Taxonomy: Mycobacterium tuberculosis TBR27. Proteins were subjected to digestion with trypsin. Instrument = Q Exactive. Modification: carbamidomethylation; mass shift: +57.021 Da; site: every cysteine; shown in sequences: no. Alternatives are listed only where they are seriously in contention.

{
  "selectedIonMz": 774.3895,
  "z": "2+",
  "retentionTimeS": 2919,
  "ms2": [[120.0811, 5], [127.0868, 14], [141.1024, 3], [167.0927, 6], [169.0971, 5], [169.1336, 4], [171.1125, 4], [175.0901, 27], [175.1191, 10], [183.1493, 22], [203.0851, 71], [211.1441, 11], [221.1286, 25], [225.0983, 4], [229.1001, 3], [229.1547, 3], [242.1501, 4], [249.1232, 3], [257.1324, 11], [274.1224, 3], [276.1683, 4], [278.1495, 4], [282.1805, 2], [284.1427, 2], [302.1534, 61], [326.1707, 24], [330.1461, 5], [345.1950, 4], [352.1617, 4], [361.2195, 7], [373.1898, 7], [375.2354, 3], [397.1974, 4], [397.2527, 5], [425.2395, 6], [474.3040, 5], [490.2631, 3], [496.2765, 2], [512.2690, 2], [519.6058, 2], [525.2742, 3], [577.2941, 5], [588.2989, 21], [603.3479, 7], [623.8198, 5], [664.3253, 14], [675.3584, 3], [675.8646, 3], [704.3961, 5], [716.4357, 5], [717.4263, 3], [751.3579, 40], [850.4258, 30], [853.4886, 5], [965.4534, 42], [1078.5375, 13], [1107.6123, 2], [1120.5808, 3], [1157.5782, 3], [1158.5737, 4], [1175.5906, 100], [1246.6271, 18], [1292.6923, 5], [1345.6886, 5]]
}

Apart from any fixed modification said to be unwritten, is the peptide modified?
None.

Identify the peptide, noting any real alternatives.
AMVAPLDVSSSESVR (0.99)

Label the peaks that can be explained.
y11 at 1175.5906, b2 at 203.0851, b3 at 302.1534, y9 at 965.4534, y7 at 751.3579, y8 at 850.4258, a2 at 175.0901, internal PLD at 326.1707, internal PL-28 at 183.1493, y11^2 at 588.2989, y12 at 1246.6271, y6 at 664.3253, y10 at 1078.5375, internal PL at 211.1441, y1 at 175.1191, b4 at 373.1898, y3 at 361.2195, internal PLDV at 425.2395, internal AP at 169.0971, y5 at 577.2941, y12^2 at 623.8198, y13 at 1345.6886, y11-17 at 1158.5737, a4 at 345.1950, internal VA at 171.1125, y11-18 at 1157.5782, internal AP-28 at 141.1024, y4 at 490.2631, internal PLDVS at 512.2690, b3-18 at 284.1427, internal APL at 282.1805

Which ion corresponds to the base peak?
The signal at m/z 1175.5906 is annotated y11: the last 11 residues (PLDVSSSESVR), charge 1+.